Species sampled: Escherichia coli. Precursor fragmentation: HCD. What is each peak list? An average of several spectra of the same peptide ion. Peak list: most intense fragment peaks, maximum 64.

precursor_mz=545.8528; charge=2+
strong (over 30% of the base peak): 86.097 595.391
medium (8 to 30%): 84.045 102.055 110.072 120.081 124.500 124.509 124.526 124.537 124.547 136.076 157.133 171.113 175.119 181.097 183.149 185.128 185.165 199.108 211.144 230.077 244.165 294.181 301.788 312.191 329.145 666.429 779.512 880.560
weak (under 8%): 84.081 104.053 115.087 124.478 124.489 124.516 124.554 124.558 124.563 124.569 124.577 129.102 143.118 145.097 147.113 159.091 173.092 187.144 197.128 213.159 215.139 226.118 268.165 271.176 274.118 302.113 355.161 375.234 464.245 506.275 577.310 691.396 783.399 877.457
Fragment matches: 86.097 = immonium L/I; 157.133 = LA-CO internal; 171.113 = PT-CO internal; 175.119 = y(1); 181.097 = PT-H2O internal; 183.149 = a(2); 185.128 = LA internal; 187.144 = TL-CO internal; 197.128 = TL-H2O internal; 199.108 = PT internal; 211.144 = b(2); 215.139 = TL internal; 271.176 = y(2)-NH3; 294.181 = b(3)-H2O; 312.191 = b(3); 595.391 = y(5); 666.429 = y(6); 779.512 = y(7); 880.560 = y(8)
Likeliest peptide: LPTLAPPLLR (99%)
Theoretical neutral mass: 1089.6910 Da | Share of listed intensity explained: 52% | Backbone bonds with an ion: 5 of 9 | Stretches of unproven order: L1-P2, P6-L9